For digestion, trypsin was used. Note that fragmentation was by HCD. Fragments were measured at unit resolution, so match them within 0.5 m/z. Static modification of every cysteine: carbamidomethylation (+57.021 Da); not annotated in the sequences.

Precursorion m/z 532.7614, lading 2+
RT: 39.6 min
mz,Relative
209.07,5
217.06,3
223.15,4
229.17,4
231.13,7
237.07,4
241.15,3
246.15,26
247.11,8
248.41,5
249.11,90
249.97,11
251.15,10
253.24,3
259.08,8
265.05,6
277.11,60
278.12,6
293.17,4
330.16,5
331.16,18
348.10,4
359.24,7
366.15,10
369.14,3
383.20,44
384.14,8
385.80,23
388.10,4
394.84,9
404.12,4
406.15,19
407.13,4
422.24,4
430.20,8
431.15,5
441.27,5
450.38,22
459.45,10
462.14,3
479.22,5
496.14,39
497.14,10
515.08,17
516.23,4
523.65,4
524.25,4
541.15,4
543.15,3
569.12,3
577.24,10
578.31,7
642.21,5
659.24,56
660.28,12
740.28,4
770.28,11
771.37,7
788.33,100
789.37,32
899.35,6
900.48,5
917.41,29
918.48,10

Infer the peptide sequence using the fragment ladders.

Precursor (2+) at m/z 532.7614: neutral mass 1063.508 Da.

y ions in order from the C-terminus, measured from water plus a proton (19.018):
y2 246.15: +227.13 = a gap that could be A + R, or K/Q + V, or L/I + N
y3 383.20: +137.05 = H
y4 496.14: +112.94 = L/I
y5 659.24: +163.10 = Y
y6 788.33: +129.09 = E
y7 917.41: +129.08 = E
From the end of the y ladder to the whole peptide (MH+): 147.11 = F

With a proton (1.007) as the starting point, the b ladder from the N-terminus reads:
b2 277.11: +276.10 = a gap that could be E + F, or E + M(+15.99), or L/I + Y
b3 406.15: +129.04 = E
b4 569.12: +162.97 = Y

So far the sequence reads FEEYLH<gap 227.13>, with masses in place of the unread parts. L is written for L/I.

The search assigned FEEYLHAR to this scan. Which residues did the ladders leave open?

- AR: calculated 227.138, observed 227.13
Its calculated mass is 1063.509 Da, and the precursor gives 1063.508.

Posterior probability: 99%
Fragment ions: y2-NH3 = 229.17 | y2 = 246.15 | a2 = 249.11 | b2-H2O = 259.08 | b2 = 277.11 | y5(2+) = 330.16 | y3-NH3 = 366.15 | y3 = 383.20 | y3 iso1 = 384.14 | y6-H2O(2+) = 385.80 | b3-H2O = 388.10 | y6(2+) = 394.84 | b3 = 406.15 | b3 iso1 = 407.13 | y7-H2O(2+) = 450.38 | y7(2+) = 459.45 | y4-NH3 = 479.22 | y4 = 496.14 | y4 iso1 = 497.14 | b4 = 569.12 | y5 = 659.24 | y5 iso1 = 660.28 | y6-H2O = 770.28 | y6 = 788.33 | y6 iso1 = 789.37 | y7-H2O = 899.35 | y7 = 917.41 | y7 iso1 = 918.48